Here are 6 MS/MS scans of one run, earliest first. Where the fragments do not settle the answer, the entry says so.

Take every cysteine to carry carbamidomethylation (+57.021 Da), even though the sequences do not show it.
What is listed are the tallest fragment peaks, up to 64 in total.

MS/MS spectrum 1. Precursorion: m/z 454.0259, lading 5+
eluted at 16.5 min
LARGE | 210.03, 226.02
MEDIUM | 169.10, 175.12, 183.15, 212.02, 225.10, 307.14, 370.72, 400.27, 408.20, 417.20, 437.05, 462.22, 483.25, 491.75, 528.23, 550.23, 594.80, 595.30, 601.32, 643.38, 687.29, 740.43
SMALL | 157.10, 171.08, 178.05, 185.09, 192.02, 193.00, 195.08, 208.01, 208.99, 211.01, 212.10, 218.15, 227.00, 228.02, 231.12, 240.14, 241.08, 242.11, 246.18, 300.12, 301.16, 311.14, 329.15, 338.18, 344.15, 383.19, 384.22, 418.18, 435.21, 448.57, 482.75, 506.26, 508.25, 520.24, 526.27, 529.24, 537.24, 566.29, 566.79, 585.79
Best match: LSHSTKPSGSPLEEKHDQCK at M+1 [good]
Measured neutral mass: 2265.093 Da (M+1 peak)
Fragment assignments: 307.14 is y2, 435.21 is y3, 550.23 is y4, 687.29 is y5, 344.15 is y5++, 408.20 is y6++, 537.24 is y8++, 338.18 is b3, 491.75 is b10++, 418.18 is y3-NH3, 528.23 is y8-H2O++, 508.25 is b5-H2O, 482.75 is b10-H2O++, 483.25 is b10-H2O++ 13C

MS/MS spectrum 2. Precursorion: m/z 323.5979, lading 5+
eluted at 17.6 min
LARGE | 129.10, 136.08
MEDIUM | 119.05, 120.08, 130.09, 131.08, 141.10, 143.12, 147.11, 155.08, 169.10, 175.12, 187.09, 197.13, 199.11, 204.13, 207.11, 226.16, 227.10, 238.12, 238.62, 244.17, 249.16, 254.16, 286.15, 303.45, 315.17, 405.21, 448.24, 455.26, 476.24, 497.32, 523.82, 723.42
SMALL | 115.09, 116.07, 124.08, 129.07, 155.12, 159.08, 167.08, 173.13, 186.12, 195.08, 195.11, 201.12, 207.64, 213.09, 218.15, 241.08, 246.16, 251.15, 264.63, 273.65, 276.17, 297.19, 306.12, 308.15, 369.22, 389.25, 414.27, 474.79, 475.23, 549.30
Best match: LSAKPAPPKPEPRPK at M+1 [fair]
Measured neutral mass: 1612.953 Da (M+1 peak)
Fragment assignments: 147.11 is y1, 244.17 is y2, 497.32 is y4, 249.16 is y4++, 723.42 is y6, 474.79 is y8++, 201.12 is b2, 129.10 is y1-H2O, 130.09 is y1-NH3, 226.16 is y2-H2O, 276.17 is b6-NH3++, 173.13 is a2

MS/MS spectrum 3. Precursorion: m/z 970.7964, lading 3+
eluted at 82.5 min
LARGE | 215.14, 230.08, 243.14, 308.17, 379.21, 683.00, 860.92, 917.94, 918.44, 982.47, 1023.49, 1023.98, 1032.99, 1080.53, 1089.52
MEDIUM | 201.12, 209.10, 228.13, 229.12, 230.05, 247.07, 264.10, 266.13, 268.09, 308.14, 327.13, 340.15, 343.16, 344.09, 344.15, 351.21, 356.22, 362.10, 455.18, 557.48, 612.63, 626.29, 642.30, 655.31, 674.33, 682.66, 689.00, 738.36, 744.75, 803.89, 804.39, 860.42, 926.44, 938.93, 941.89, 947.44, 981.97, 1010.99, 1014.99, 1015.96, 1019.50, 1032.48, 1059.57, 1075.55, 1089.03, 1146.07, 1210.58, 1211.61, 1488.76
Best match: VAHAKEENLSMHQMLDQTLLELN[Deamidated]NM [tentative] or VAHAKEENLSMHQMLDQTLLELNNM at M+1 [speculative] or VAHAKEENLSMHQMLDQ[Deamidated]TLLELNNM [speculative]
Measured neutral mass: 2909.367 Da
Fragment assignments, assuming the first: 264.10 is y2, 308.17 is b3, 379.21 is b4, 1210.58 is b11, 674.33 is b12++, 738.36 is b13++, 803.89 is b14++, 860.42 is b15++, 917.94 is b16++, 981.97 is b17++, 1032.48 is b18++, 1089.03 is b19++, 247.07 is y2-NH3, 362.10 is y3-NH3, 1023.49 is b18-H2O++, 1023.98 is b18-NH3++, 1080.53 is b19-NH3++, 351.21 is a4, 343.16 is LN[Deamidated]N internal, 356.22 is LLE internal, 804.39 is b14++ 13C, 918.44 is b16++ 13C, 982.47 is b17++ 13C

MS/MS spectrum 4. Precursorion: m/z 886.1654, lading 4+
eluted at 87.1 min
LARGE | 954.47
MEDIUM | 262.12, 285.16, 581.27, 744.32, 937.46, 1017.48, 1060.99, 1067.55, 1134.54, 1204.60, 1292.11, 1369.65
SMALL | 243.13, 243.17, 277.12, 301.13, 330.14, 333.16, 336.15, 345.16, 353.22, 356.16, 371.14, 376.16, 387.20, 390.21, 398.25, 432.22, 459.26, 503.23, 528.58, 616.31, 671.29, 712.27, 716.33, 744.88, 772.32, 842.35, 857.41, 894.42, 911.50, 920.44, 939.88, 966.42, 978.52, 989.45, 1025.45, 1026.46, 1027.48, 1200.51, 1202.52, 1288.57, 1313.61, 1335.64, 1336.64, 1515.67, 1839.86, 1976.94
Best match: GQVLFNNWDSIFSGHGGQFN[Deamidated]MHIPIYSFDGR [tentative] or GQVLFNNWDSIFSGHGGQ[Deamidated]FNMHIPIYSFDGR [speculative]
Positional isomers that this scan does not fully resolve.
Measured neutral mass: 3540.632 Da
Fragment assignments, assuming the first: 581.27 is y5, 744.32 is y6, 857.41 is y7, 954.47 is y8, 1067.55 is y9, 1204.60 is y10, 1335.64 is y11, 1839.86 is y16, 920.44 is y16++, 1976.94 is y17, 1017.48 is y18++, 1060.99 is y19++, 1134.54 is y20++, 1292.11 is y23++, 285.16 is b3, 398.25 is b4, 330.14 is y3-NH3, 937.46 is y8-NH3, 262.12 is FN internal, 301.13 is NW internal, 333.16 is GQF internal, 376.16 is FNN internal, 1336.64 is y11 13C

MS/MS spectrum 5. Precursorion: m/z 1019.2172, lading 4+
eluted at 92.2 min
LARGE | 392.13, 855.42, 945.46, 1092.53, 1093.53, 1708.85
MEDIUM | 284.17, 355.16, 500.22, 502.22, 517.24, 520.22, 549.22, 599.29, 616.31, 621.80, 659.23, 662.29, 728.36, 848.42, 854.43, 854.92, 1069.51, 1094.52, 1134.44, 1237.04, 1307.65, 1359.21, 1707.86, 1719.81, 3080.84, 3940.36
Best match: MMEMFGLVEKDFSSVEGVSMEPGTFN[Deamidated]VFPCYQLHK at M+2 [speculative] or MMEMFGLVEKDFSSVEGVSMEPGTFNVFPCYQLHK at M+3 [speculative]
The extra dalton could be deamidation or an isotope peak.
Measured neutral mass: 4072.840 Da (M+2 peak)
Fragment assignments, assuming the first: 284.17 is y2, 848.42 is y6, 945.46 is y7, 1092.53 is y8, 1708.85 is y14, 854.92 is y14++, 392.13 is b3, 1069.51 is y18-NH3++, 549.22 is PCYQ internal, 855.42 is y14++ 13C, 1093.53 is y8 13C

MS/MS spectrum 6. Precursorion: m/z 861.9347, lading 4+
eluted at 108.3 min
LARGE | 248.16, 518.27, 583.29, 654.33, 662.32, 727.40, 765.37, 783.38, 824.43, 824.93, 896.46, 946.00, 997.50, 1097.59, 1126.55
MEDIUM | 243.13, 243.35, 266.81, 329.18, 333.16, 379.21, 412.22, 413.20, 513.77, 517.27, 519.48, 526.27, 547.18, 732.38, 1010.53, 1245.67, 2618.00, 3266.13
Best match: AKLDN[Deamidated]NKELAFFANALEEVSIETIEAGFMTK [tentative] or AKLDNN[Deamidated]KELAFFANALEEVSIETIEAGFMTK [speculative]
Positional isomers that this scan does not fully resolve.
Measured neutral mass: 3443.710 Da
Fragment assignments, assuming the first: 248.16 is y2, 379.21 is y3, 526.27 is y4, 583.29 is y5, 654.33 is y6, 783.38 is y7, 896.46 is y8, 997.50 is y9, 1126.55 is y10, 1245.67 is b11, 732.38 is b13++, 824.93 is b15++, 946.00 is b17++, 765.37 is y7-H2O, 1010.53 is b9-NH3, 243.13 is EL internal, 333.16 is FAN internal

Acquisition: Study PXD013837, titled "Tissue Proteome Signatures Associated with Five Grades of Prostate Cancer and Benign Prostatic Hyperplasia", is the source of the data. Sample from Homo sapiens. Protease for the digest: trypsin. Run on Q Exactive, fragmented with HCD.